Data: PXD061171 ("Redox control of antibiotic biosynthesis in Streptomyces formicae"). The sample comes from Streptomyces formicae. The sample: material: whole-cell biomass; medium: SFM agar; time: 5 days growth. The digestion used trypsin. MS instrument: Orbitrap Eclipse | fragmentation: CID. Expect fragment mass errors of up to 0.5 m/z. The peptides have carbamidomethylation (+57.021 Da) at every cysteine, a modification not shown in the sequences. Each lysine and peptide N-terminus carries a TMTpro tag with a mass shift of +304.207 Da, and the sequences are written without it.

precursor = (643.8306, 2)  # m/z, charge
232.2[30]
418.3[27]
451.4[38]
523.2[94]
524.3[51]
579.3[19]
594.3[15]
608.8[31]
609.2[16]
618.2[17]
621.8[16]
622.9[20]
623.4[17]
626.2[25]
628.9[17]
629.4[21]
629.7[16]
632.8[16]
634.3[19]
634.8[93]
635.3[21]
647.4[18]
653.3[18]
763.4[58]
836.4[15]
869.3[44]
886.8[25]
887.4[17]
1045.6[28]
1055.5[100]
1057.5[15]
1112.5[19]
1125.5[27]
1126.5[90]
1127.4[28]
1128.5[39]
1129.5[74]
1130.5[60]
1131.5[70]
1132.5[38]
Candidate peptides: {"ISEEYEGR": "high, 99%"}
Molecular formula: C49[13C]7H88N12[15N]2O20
Precursor mass error: -0.7 ppm
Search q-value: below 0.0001
Taxon: Streptomyces formicae
Measured neutral mass: 1285.647 Da
Order taken from the database: S2-E3, Y5-E6
Fragment ions:
* 1055.5 = b6
* 634.8 = p-H2O++
* 763.4 = b4
* 869.3 = y7
* 232.2 = y2
* 418.3 = b1
* 634.3 = b3
* 1112.5 = b7
* 653.3 = y5